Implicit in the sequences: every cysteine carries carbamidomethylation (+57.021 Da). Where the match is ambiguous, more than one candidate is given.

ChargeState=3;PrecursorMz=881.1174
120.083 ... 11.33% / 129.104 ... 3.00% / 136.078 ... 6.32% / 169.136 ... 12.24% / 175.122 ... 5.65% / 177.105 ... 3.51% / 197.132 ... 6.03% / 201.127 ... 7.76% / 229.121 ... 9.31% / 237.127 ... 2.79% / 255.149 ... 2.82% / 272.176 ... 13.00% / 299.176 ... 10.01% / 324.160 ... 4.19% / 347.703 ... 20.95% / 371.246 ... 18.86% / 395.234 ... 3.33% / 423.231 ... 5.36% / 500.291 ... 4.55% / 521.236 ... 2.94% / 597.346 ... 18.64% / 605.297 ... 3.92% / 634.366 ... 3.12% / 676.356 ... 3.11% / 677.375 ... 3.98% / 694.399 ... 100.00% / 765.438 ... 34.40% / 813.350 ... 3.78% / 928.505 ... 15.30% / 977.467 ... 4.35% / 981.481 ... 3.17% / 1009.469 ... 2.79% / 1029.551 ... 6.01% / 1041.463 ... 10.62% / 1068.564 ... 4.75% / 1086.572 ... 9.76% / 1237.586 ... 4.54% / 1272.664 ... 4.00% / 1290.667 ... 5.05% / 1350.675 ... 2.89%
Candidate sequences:
1) VKLNDGHFMPVLGFGTYAPPEVPR | 90%
Elemental formula: C123H185N31O32S
From protein: Aldo-keto reductase family 1 member C3 (AKR1C3, P42330)
Residues: 8-31
Neutral mass: 2640.330 Da
Peak identities: 175.122 -> y1+, 272.176 -> y2+, 371.246 -> y3+, 500.291 -> y4+, 597.346 -> y5+, 299.176 -> y5++, 694.399 -> y6+, 347.703 -> y6++, 765.438 -> y7+, 928.505 -> y8+, 1029.551 -> y9+, 1086.572 -> y10+, 1290.667 -> y12+, 255.149 -> y2-NH3+, 677.375 -> y6-NH3+, 1068.564 -> y10-H2O+, 1272.664 -> y12-H2O+, 169.136 -> PV-CO internal, 197.132 -> PV internal, 201.127 -> EV-CO internal, 229.121 -> EV internal, 324.160 -> PPE internal, 423.231 -> PPEV internal, 120.083 -> immonium F, 136.078 -> immonium Y

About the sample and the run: Derived from Homo sapiens. The fragments were produced by HCD.